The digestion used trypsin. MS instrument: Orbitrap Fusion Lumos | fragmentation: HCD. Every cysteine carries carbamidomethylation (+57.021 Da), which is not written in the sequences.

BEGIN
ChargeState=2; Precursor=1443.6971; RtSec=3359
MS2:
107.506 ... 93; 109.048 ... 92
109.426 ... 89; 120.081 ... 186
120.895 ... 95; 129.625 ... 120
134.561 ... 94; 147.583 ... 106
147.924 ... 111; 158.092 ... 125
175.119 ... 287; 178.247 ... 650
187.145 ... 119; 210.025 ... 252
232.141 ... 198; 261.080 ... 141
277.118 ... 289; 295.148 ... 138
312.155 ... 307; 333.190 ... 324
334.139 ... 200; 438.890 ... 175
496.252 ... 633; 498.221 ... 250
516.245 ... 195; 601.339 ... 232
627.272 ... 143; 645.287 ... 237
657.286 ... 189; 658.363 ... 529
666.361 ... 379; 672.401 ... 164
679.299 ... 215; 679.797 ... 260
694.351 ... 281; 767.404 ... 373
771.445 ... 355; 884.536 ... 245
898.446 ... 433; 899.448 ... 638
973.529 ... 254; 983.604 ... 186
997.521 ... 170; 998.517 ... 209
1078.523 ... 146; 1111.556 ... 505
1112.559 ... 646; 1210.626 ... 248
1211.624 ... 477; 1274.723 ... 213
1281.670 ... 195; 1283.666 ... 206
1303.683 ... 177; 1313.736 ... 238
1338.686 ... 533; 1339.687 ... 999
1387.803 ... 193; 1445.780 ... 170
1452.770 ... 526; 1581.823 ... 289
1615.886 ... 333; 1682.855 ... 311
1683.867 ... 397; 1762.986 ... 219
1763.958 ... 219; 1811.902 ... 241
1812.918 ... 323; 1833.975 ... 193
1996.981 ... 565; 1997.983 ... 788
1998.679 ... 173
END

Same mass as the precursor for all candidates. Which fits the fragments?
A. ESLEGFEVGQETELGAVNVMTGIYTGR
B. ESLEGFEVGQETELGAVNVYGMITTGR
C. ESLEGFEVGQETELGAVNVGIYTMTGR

ESLEGFEVGQETELGAVNVMTGIYTGR, listed as A. Tally of matched b and y ions: 13 for A, 10 for B and 10 for C.

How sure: 99%
Peak annotations:
y1 175.12
y2 232.14
y3 333.19
y4 496.25
y6 666.36
y7 767.40
y8 898.45
y9 997.52
y10 1111.56
y11 1210.63
y12 1281.67
y13 1338.69
y21++ 1112.56
y1-NH3 158.09
b3-H2O 312.16
b5-H2O 498.22
b6-H2O 645.29
int EGF 334.14
immonium F 120.08
y9 iso1 998.52